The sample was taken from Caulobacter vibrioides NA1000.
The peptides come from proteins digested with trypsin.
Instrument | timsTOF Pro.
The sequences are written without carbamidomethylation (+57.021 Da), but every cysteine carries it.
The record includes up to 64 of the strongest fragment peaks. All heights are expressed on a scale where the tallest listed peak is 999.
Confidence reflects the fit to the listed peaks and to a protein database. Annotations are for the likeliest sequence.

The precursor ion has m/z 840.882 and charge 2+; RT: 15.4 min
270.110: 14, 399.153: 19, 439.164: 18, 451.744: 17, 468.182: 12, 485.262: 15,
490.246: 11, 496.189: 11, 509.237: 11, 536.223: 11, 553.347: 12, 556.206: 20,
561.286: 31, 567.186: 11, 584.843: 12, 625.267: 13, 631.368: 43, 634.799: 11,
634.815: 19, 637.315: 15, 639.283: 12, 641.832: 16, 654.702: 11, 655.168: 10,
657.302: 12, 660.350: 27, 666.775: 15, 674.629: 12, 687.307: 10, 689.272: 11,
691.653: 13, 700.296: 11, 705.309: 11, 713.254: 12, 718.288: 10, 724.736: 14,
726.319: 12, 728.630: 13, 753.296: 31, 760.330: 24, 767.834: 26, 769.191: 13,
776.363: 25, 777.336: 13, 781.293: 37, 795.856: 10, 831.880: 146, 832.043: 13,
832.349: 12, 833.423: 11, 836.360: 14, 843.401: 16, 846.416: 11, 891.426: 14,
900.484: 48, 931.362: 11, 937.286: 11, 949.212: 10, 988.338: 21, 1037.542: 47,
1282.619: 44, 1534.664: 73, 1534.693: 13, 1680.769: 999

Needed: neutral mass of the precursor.
1679.749 Da [(m/z − 1.00728) × 2].

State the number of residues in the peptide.
It contains 16 residues.

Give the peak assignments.
y4 490.246, y5 +A 561.286, y8 +PNK 900.484, y9 +H 1037.542, y12 +GGM 1282.619, y15++ +GPN[+0.9840] 776.363, b4 399.153, b8 781.293, b14++ 718.288, b15 +V 1534.664, b15++ 767.834, y15-NH3 1534.693, a8 753.296, precursor-H2O++ 831.880, precursor 1680.769, int. GPN[+0.9840] 270.110

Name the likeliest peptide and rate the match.
EGPN[+0.9840]GGMHPNKADEVK - fairly confident

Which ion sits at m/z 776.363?
m/z 776.363: y15++, the last 15 residues (GPNGGMHPNKADEVK), charge 2+.